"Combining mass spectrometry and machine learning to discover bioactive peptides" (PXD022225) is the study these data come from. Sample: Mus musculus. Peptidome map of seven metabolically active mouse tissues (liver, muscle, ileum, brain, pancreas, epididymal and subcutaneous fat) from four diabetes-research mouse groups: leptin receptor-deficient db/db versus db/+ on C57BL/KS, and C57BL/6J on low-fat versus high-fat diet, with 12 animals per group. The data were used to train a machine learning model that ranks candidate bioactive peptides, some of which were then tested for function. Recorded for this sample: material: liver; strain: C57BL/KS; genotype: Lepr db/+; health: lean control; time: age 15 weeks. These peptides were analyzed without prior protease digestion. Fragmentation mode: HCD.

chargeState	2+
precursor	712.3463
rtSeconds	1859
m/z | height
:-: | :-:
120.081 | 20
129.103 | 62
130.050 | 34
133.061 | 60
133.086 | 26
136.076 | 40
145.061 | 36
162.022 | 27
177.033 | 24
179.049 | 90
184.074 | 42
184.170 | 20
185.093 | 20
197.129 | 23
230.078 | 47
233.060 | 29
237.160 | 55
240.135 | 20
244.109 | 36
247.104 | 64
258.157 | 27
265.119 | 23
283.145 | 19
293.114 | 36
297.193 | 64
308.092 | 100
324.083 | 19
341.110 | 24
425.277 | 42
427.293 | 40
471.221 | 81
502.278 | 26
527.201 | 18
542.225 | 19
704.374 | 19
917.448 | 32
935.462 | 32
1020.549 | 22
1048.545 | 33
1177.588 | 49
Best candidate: RTPFTTSGSLENN
Probability: 99%
Bond coverage: 7 of 12
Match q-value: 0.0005
Marked peaks: y4-H2O at 471.22, y2 at 247.10, y1 at 133.06, b11 at 1177.59, y2-NH3 at 230.08, b10 at 1048.55, b9 at 935.46, b9-H2O at 917.45, b2 at 258.16, b4 at 502.28, a10 at 1020.55, imm(F) at 120.08, b6 at 704.37